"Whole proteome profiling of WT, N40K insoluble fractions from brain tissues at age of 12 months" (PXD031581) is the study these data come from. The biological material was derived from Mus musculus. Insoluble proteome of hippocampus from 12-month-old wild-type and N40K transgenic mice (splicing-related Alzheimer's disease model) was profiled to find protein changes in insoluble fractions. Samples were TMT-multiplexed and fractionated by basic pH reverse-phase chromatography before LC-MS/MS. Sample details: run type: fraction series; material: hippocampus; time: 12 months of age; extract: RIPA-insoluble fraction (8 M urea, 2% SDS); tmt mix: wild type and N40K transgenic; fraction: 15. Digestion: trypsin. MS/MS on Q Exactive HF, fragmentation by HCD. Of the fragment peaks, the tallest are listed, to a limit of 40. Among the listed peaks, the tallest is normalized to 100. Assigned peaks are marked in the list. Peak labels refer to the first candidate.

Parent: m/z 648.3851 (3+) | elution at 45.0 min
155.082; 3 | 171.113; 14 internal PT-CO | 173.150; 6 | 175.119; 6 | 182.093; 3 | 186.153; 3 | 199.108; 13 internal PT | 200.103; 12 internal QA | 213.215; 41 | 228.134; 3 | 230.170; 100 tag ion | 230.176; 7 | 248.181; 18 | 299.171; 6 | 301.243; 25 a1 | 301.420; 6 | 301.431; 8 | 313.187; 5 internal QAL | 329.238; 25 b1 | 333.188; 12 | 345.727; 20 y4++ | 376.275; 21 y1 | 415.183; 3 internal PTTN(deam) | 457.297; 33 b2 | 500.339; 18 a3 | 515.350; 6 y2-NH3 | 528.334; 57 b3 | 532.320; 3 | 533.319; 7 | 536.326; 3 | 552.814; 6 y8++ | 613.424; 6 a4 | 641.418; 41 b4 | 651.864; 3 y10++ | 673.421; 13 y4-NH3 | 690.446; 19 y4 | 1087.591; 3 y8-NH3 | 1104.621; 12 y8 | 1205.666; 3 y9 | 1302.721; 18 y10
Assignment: (tmt)-VQALPTPTTN(deam)GTRK(tmt) (secure, 98%)
Mods: a TMT 6/10/11-plex tag on the N-terminus, deamidation on N10 and a TMT 6/10/11-plex tag on K14
Formula: C79[13C]8H149N21[15N]2O26
Calculated monoisotopic mass: 1942.1253 Da
Error: +4.2 ppm
Bonds covered: 8 of 13
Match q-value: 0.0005
Protein: Kinesin-like protein KIF21A (Kif21a, Q9QXL2)
Position in protein: 891-904
Organism: Mus musculus
Precursor neutral mass: 1942.133 Da
Order not shown by the fragments: P7-N10, G11-R13